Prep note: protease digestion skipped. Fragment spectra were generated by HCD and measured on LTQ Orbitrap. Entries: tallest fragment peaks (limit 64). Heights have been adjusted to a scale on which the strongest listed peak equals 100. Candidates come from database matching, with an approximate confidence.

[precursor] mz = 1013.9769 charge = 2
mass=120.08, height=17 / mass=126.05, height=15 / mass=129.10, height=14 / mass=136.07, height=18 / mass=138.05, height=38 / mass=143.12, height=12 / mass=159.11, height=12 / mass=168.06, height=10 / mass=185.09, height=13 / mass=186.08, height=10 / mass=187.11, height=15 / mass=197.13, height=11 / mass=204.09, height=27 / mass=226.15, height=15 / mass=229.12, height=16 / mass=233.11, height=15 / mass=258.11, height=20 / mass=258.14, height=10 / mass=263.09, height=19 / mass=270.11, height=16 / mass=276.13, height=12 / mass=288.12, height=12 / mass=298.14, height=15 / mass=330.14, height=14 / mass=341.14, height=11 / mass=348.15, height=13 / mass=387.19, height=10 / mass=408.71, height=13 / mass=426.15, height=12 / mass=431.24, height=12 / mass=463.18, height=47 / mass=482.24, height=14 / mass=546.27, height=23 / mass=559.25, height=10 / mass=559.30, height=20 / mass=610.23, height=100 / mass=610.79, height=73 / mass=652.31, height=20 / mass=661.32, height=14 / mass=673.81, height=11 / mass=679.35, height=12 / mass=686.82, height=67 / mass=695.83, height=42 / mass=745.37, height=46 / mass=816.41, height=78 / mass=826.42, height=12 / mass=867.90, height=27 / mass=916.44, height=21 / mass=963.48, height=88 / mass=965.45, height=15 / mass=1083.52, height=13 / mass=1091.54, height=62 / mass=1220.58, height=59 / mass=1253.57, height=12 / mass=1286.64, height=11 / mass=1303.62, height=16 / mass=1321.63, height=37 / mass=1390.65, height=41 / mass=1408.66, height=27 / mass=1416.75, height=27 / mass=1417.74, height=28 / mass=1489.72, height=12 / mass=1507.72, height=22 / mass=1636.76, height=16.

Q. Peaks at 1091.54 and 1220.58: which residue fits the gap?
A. Spacing 129.04 -> glutamate (E), residue mass 129.04.

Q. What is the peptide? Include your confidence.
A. HPPVQWAFQETSVESAVD [almost certain, 99%]

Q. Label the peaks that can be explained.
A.
233.11,y2
431.24,b4
559.30,b5
745.37,b6
816.41,b7
963.48,b8
1091.54,b9
546.27,b9²⁺
1220.58,b10
610.79,b10²⁺
1321.63,b11
661.32,b11²⁺
1408.66,b12
1507.72,b13
1636.76,b14
1303.62,b11-H2O
652.31,b11-H2O²⁺
1390.65,b12-H2O
695.83,b12-H2O²⁺
1489.72,b13-H2O
159.11,SV-CO internal
187.11,SV internal
197.13,PV internal
229.12,VE internal
258.11,QE internal
258.14,SAV internal
270.11,ESA-H2O internal
276.13,FQ internal
288.12,ESA internal
387.19,VESA internal
679.35,PPVQWA internal
120.08,imm F

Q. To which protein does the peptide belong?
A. Retinoic acid receptor responder protein 2 (RARRES2, Q99969), residues 40 to 57.

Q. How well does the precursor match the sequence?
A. The calculated value is m/z 1013.9789, and the resulting error is -2.0 ppm.

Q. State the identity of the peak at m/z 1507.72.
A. The peak at m/z 1507.72 is assigned to b13, which represents the first 13 residues (HPPVQWAFQETSV), charge 1+.

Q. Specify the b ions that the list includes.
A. b4, b5, b6, b7, b8, b9, b10, b11, b12, b13 and b14.